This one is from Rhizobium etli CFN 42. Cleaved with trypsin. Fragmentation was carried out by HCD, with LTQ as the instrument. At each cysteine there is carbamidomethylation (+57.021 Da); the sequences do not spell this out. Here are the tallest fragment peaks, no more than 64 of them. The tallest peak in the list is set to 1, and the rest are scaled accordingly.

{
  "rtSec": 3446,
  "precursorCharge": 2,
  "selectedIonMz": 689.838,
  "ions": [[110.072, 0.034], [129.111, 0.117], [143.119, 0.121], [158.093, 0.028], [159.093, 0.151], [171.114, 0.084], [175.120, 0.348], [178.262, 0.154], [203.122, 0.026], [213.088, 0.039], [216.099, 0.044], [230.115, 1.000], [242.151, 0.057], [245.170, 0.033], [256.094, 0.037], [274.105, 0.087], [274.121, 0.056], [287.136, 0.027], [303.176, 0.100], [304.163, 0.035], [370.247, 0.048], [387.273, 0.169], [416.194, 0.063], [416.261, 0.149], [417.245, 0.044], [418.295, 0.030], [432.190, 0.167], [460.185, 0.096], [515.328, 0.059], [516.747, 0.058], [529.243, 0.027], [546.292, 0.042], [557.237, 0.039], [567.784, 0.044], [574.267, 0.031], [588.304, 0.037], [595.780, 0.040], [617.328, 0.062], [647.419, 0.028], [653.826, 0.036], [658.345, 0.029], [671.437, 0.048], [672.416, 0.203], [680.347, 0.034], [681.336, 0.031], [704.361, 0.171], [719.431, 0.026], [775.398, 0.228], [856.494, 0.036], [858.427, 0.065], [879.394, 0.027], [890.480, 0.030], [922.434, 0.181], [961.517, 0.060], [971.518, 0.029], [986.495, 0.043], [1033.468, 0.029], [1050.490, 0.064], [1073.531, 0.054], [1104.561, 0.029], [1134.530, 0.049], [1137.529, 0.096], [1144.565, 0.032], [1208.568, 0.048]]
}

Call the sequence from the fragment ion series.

The neutral mass calculated from the precursor m/z 689.838 and charge 2+ is 1377.661 Da.

Start at 19.018 (water plus a proton) and follow the y series from the C-terminus:
y1 175.120: +156.102 = R
y2 304.163: +129.043 = E
y3 417.245: +113.082 = L/I
y4 546.292: +129.047 = E
y5 617.328: +71.036 = A
y6 704.361: +87.033 = S
y7 775.398: +71.037 = A
y8 922.434: +147.036 = M(+15.99)
y9 1050.490: +128.056 = Q
y10 1137.529: +87.039 = S
y11 1208.568: +71.039 = A
From the last y ion up to MH+: 170.10 = maybe A + V, or G + L/I; order not shown

b series, N-terminal residue first, counted from a proton (1.007):
b2 171.114: +170.107 = maybe A + V, or G + L/I; order not shown
b3 242.151: +71.037 = A

Combined: {170.107}ASQM[Oxidation]ASAELER. These steps give only the mass of each gap. Mass does not tell L from I, so L stands for either.

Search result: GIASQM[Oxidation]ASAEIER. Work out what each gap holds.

Gap 170.107 -> GI (170.106)
Peptide mass: 1377.656 Da (calculated).

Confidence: firm, 99%
Explained peaks: 175.12 -> y1+ | 304.16 -> y2+ | 417.25 -> y3+ | 546.29 -> y4+ | 617.33 -> y5+ | 704.36 -> y6+ | 775.40 -> y7+ | 922.43 -> y8+ | 1050.49 -> y9+ | 1137.53 -> y10+ | 1208.57 -> y11+ | 171.11 -> b2+ | 242.15 -> b3+ | 158.09 -> y1-NH3+ | 287.14 -> y2-NH3+ | 986.50 -> y9-CH4SO+ | 1033.47 -> y9-NH3+ | 516.75 -> y9-H2O++ | 1073.53 -> y10-CH4SO+ | 1144.57 -> y11-CH4SO+ | 595.78 -> y11-H2O++ | 143.12 -> a2+ | 230.12 -> int ASA